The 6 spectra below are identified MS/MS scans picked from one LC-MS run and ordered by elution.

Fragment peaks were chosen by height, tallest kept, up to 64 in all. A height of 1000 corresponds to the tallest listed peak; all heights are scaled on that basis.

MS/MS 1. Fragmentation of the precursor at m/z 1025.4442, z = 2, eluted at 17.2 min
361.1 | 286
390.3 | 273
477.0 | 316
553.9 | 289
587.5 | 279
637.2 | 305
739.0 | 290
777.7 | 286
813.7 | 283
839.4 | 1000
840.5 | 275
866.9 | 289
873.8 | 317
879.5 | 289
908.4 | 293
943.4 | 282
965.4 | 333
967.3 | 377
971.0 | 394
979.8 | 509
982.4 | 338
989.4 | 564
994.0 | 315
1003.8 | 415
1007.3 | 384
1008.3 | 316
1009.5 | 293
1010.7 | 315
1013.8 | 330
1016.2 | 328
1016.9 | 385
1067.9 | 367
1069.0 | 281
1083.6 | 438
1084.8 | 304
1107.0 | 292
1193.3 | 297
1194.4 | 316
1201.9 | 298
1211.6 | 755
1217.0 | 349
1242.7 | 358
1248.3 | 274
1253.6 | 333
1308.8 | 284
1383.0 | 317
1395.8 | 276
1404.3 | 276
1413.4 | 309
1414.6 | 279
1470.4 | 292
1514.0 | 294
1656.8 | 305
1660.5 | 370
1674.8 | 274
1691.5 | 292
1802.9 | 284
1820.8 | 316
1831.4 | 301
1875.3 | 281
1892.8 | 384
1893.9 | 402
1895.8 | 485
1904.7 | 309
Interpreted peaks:
390.3,b1
637.2,b3
839.4,b5
840.5,b5 iso1
908.4,y5-NH3
967.3,b6
982.4,y6
1016.2,parent-H2O++
1083.6,y7
1211.6,y8
1253.6,b9
1413.4,y10 or b10
1674.8,b12
Peptide call: (tmt)-C(cam)SC(cam)SDQTGQC(cam)TC(cam)K(tmt)
Confidence: 99%
Mods: a TMT 6/10/11-plex tag on the N-terminus, carbamidomethylation on C1, carbamidomethylation on C3, carbamidomethylation on C10, carbamidomethylation on C12 and a TMT 6/10/11-plex tag on K13 | Mass error: -2.5 ppm | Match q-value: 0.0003

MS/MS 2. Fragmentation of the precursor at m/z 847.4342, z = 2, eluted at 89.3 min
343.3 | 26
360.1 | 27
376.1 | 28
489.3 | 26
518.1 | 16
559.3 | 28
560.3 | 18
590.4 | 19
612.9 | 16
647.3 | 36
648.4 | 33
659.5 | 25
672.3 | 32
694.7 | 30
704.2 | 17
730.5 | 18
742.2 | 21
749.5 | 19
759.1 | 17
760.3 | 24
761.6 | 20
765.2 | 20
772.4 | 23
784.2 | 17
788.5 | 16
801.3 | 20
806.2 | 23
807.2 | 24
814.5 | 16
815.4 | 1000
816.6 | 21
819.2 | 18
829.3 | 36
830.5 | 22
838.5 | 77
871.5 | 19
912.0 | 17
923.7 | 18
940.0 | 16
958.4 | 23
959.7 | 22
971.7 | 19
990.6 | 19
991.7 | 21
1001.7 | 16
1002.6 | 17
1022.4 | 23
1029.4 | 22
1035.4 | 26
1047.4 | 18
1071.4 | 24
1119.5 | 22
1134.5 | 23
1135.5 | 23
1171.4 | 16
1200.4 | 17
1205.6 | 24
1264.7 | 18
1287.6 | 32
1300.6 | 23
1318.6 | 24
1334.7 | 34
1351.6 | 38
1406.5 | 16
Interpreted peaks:
343.3,b1
360.1,y3
489.3,y4
559.3,b3
672.3,b4
838.5,parent-H2O++
1022.4,y9
1035.4,b7
1134.5,b8
1205.6,b9
1334.7,b10
1351.6,y12
Peptide call: (tmt)-ISEISM(ox)EVAEQGR
Confidence: 99%
Mods: a TMT 6/10/11-plex tag on the N-terminus and oxidation on M6 | Mass error: -1.0 ppm | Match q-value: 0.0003

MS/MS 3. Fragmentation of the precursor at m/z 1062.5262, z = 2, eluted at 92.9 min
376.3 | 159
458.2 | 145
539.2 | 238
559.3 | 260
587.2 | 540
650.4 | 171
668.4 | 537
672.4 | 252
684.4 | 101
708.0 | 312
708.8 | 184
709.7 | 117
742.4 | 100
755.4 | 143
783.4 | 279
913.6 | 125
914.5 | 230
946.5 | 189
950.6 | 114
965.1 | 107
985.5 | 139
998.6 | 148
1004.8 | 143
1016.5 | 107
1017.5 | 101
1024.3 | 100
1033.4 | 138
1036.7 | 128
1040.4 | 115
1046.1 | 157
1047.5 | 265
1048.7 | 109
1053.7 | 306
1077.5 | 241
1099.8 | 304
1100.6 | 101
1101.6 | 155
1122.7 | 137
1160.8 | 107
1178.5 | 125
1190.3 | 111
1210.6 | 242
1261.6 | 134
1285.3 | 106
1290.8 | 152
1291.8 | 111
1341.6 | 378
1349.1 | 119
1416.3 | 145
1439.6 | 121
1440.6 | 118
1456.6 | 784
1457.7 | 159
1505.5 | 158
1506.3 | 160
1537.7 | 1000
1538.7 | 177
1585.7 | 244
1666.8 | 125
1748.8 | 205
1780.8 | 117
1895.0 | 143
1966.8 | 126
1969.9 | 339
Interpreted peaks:
376.3,y1
458.2,b2
539.2,y2
559.3,a3
587.2,b3
650.4,y3-H2O
668.4,y3
684.4,b4
755.4,a5
783.4,y4 or b5
914.5,b6
946.5,y5
1047.5,y6
1053.7,parent-H2O++
1077.5,b7
1178.5,b8
1210.6,y7
1341.6,y8
1439.6,b10-NH3
1456.6,b10
1457.7,b10 iso1
1537.7,y10
1538.7,y10 iso1
1585.7,b11
1666.8,y11
1748.8,b12
1780.8,y12
Peptide call: (tmt)-NNEPVMYTYDEYK(tmt)
Confidence: 90%
Mods: a TMT 6/10/11-plex tag on the N-terminus and a TMT 6/10/11-plex tag on K13 | Mass error: +4.3 ppm | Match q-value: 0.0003

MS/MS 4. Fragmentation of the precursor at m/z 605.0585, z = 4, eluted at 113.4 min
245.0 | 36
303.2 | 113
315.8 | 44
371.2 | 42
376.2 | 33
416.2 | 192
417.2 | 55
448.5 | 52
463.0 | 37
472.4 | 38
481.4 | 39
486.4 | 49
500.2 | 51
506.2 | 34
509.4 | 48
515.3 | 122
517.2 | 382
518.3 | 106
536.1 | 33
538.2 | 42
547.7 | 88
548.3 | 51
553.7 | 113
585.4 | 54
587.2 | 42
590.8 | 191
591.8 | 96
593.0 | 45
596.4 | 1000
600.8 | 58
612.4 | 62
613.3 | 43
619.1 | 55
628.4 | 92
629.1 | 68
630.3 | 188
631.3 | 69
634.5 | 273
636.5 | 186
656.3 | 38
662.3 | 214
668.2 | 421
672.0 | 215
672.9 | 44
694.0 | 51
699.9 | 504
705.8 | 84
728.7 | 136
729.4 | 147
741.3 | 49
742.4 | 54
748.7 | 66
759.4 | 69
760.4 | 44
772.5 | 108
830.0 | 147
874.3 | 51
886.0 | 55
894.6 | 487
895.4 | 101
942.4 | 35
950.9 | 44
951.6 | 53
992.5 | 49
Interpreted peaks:
303.2,y2
416.2,y3
417.2,y3 iso1
500.2,y4-NH3
517.2,y4
518.3,y4 iso1
538.2,y9++
612.4,y5-H2O
630.3,y5
631.3,y5 iso1
636.5,b9++
672.0,b10++
729.4,b11++
741.3,y6-H2O
759.4,y6
760.4,y6 iso1
772.5,b12++
830.0,b13++
874.3,y7
894.6,b14++
950.9,b15++
Peptide call: (tmt)-VETLHDFEAANSDELTLQR
Confidence: 99%
Mods: a TMT 6/10/11-plex tag on the N-terminus | Mass error: -1.0 ppm | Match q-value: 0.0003

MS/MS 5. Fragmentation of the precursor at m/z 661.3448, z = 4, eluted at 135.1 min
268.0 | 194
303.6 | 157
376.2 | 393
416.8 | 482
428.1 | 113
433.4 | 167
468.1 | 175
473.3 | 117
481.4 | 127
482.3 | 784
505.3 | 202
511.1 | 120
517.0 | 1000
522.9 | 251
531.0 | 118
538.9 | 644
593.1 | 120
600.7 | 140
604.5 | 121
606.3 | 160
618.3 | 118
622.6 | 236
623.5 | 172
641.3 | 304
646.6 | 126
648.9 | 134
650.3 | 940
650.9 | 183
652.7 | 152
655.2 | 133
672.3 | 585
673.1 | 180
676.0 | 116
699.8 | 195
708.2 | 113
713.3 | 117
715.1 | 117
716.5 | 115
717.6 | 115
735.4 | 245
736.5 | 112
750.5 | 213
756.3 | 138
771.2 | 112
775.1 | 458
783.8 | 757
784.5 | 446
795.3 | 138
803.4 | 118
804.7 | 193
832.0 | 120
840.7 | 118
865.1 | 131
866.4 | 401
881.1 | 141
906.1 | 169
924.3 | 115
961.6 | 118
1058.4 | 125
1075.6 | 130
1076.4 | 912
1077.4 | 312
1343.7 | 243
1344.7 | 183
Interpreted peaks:
303.6,y3++
376.2,y1
416.8,y5++
482.3,b7++
505.3,y2
538.9,b8++
606.3,y3
641.3,y10-H2O++
650.3,y10++
672.3,b11++
699.8,y11++
735.4,y4
736.5,y4 iso1
783.8,y13++
840.7,y14++
866.4,b6
906.1,b16++
1076.4,b8
1077.4,b8 iso1
1343.7,b11
1344.7,b11 iso1
Peptide call: (tmt)-ESGTDFPIPAVPPGTDPETEK(tmt)
Confidence: 99%
Mods: a TMT 6/10/11-plex tag on the N-terminus and a TMT 6/10/11-plex tag on K21 | Mass error: -1.1 ppm | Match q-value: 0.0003

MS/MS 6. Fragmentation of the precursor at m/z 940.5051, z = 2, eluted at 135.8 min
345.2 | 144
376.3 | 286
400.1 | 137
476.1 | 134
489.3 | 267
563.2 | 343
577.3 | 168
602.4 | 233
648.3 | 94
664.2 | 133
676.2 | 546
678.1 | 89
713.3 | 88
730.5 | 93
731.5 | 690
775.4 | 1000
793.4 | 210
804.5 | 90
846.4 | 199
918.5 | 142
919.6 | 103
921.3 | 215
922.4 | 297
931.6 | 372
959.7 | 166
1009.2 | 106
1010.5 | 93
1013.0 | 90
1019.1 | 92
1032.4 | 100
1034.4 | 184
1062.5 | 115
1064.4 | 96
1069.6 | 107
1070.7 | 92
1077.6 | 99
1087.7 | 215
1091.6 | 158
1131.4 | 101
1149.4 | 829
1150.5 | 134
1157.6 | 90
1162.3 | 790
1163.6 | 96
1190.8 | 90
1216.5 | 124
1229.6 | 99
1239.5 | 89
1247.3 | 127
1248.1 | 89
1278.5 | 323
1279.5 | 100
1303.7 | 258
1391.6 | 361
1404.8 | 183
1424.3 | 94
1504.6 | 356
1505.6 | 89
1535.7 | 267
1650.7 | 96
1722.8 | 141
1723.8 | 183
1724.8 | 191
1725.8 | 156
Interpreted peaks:
345.2,b1
376.3,y1
476.1,b2
489.3,y2
577.3,b3
602.4,y3
664.2,b4
713.3,y4-H2O
731.5,y4
775.4,b5-H2O
793.4,b5
846.4,y5
921.3,b6
931.6,parent-H2O++
959.7,y6
1034.4,b7
1069.6,y7-H2O
1070.7,y7-H2O iso1
1087.7,y7
1131.4,b8-H2O
1149.4,b8
1150.5,b8 iso1
1216.5,y8
1278.5,b9
1279.5,b9 iso1
1303.7,y9
1391.6,b10
1404.8,y10
1504.6,b11
1505.6,b11 iso1
1535.7,y11
Peptide call: (tmt)-DMTSEQLDEILK(tmt)
Confidence: 99%
Mods: a TMT 6/10/11-plex tag on the N-terminus and a TMT 6/10/11-plex tag on K12 | Mass error: -3.1 ppm | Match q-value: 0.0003

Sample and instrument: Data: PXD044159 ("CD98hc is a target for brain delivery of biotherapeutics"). Species sampled: Homo sapiens. Cleaved with trypsin. Which instrument and fragmentation? Orbitrap Fusion and CID. Expect fragment mass errors of up to 0.5 m/z.